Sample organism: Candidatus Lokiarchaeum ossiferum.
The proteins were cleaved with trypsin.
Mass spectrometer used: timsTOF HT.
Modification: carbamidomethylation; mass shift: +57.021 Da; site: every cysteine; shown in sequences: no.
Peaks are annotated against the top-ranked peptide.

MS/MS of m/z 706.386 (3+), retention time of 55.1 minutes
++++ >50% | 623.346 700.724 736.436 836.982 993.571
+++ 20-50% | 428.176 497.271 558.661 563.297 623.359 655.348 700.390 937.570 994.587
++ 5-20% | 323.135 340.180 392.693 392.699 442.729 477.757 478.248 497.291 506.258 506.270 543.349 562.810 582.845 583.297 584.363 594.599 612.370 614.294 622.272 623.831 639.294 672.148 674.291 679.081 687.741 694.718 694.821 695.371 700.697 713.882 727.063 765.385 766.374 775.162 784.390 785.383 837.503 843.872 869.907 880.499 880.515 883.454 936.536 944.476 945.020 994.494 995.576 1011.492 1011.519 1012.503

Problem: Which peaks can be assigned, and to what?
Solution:
m/z 623.35: y5
m/z 736.44: y6
m/z 936.54: y8
m/z 993.57: y9
m/z 497.29: y9(2+)
m/z 836.98: y16(2+)
m/z 880.50: y17(2+)
m/z 655.35: b6
m/z 784.39: b7
m/z 883.45: b8
m/z 1011.52: b10
m/z 428.18: b4-NH3
m/z 766.37: b7-H2O
m/z 994.49: b10-NH3
m/z 700.39: p-H2O(3+)
m/z 700.72: p-NH3(3+)

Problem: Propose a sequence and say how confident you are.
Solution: QTQSPLEVAGIGSILPEHIK [99%]

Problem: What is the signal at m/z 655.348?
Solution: m/z 655.348 is labelled b6, which refers to the first 6 residues (QTQSPL), charge 1+.

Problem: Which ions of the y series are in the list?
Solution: y5, y6, y8, y9, y16 and y17.